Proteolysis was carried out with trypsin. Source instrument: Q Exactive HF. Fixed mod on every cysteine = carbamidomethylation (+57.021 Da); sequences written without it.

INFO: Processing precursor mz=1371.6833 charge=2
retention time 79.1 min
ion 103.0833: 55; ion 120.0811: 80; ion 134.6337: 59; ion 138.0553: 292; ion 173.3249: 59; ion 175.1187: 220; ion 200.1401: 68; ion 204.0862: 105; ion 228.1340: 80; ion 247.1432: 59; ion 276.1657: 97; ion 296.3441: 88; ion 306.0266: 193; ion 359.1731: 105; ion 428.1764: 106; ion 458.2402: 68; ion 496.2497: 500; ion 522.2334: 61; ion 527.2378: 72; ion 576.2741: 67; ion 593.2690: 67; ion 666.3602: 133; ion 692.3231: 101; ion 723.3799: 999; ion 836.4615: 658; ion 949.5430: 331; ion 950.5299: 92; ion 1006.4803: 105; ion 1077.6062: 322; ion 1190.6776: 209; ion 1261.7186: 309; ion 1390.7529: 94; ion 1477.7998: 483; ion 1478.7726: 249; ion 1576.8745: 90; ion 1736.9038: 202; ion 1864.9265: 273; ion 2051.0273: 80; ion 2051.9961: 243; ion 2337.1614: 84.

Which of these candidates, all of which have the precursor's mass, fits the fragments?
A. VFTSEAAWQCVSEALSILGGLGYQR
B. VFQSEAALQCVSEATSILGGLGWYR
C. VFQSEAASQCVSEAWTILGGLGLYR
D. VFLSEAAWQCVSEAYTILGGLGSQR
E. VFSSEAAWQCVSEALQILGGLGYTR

The answer is E, VFSSEAAWQCVSEALQILGGLGYTR. b and y ions matched in the spectrum: 2 for A, 2 for B, 2 for C, 2 for D and 19 for E.

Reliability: 0.99
Explained peaks: {"imm. F": 120.0811, "y_1": 175.1187, "int. LGG": 228.1340, "b_2": 247.1432, "y_2": 276.1657, "y_4": 496.2497, "y_6": 666.3602, "b_7": 692.3231, "y_7": 723.3799, "y_8": 836.4615, "y_9": 949.5430, "b_9": 1006.4803, "y_10": 1077.6062, "y_11": 1190.6776, "y_12": 1261.7186, "y_13": 1390.7529, "y_14": 1477.7998, "y_15": 1576.8745, "y_16": 1736.9038, "y_17": 1864.9265, "y_18": 2051.0273}